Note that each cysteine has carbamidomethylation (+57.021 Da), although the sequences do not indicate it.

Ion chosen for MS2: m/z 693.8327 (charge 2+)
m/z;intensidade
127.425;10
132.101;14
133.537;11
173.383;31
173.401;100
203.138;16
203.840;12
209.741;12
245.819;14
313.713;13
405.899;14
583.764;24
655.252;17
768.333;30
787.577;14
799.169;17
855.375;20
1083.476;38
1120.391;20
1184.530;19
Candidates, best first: {"MQEEHISLDTAL": "confident"}
Modified residues: none
Precursor mass error: +0.8 ppm
Species: Ferrimicrobium acidiphilum
Precursor neutral mass: 1385.651 Da
Specificity: one end was not made by the enzyme
Residues the ladder does not order: M1-H5, L8-D9
Interpreted peaks: y1 = 132.101 | y2 = 203.138 | b10-H2O^2 = 583.764 | b5 = 655.252 | b6 = 768.333 | b7 = 855.375 | b9 = 1083.476 | b10 = 1184.530

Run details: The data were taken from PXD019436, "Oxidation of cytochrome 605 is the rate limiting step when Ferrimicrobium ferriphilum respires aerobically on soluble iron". Sample from Ferrimicrobium acidiphilum DSM 19497. Recorded for this sample: run type: fraction series; strain: DSM 19497; material: cells; fraction: basic reverse phase fraction 05. Proteolysis was carried out with trypsin. Spectra were recorded on Orbitrap Fusion using HCD fragmentation.